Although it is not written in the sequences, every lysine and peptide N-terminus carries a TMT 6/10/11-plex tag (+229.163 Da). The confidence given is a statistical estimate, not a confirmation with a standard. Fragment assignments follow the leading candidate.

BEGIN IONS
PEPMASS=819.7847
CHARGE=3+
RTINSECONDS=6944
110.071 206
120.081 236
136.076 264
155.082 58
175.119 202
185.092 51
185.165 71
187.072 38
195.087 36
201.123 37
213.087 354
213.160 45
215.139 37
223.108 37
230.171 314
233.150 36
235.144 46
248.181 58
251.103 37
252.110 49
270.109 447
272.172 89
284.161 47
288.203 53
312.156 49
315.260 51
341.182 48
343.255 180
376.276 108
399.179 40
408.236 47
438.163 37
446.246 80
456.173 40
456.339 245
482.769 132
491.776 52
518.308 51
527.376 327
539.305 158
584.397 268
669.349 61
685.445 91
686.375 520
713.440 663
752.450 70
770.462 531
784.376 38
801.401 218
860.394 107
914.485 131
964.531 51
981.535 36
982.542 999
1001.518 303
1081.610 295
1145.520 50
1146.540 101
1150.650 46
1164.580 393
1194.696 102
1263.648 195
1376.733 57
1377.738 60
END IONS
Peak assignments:
- 175.119: y1+ +R
- 288.203: y2+ +L
- 539.305: y5+ +GGH
- 686.375: y6+ +F
- 801.401: y7+ +D
- 914.485: y8+ +L
- 1001.518: y9+ +S
- 1164.580: y10+ +Y
- 1263.648: y11+ +V
- 1376.733: y12+ +L
- 343.255: b1+ +L
- 456.339: b2+ +L
- 527.376: b3+ +A
- 584.397: b4+ +G
- 713.440: b5+ +E
- 770.462: b6+ +G
- 982.542: b8+ +PD
- 1081.610: b9+ +V
- 1194.696: b10+ +L
- 408.236: y3-NH3+
- 669.349: y6-NH3+
- 784.376: y7-NH3+
- 752.450: b6-H2O+
- 964.531: b8-H2O+
- 315.260: a1+
- 685.445: a5+
- 155.082: internal GP
- 185.092: internal PD-CO
- 185.165: internal VL-CO
- 187.072: internal GE
- 195.087: internal GH
- 201.123: internal SL
- 213.087: internal PD
- 213.160: internal VL
- 223.108: internal YS-CO
- 251.103: internal YS
- 252.110: internal GGH
- 270.109: internal GPD
- 312.156: internal PDV
- 399.179: internal FGGH
- 110.071: Imm-H
- 120.081: Imm-F
- 136.076: Imm-Y
- 230.171: intact tag
- 1377.738: y12+ isotope
Plausible peptides:
#1 LLAGEGPDVLVYSLDFGGHLR (confidence 0.99)
Modifications: only the fixed ones | Formula: C110[13C]4H178N27[15N]O32 | Error: +2.3 ppm | Share of listed intensity explained: 88% | Cleavages seen: 17 of 20 | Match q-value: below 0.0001 | Protein match: tRNA (34-2'-O)-methyltransferase regulator WDR6 (WDR6, Q9NNW5) | Residues the ladder does not order: P7-D8, G17-H19

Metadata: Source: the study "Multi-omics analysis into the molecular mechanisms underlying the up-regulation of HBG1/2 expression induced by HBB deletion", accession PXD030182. This sample is of Homo sapiens origin. FASP trypsin digestion, 6-plex TMT labelling, HPLC peptide fractionation, TiO2 phosphopeptide enrichment; nano-LC (EASY-nLC 1000) C18 gradient with formic acid/acetonitrile, Orbitrap Exploris 480, DDA top-15 HCD. Experimental condition: strain: HUDEP2; material: cells; mixed conditions: wild type and HBB knockout. Digestion was done with trypsin. Fragmentation technique: HCD.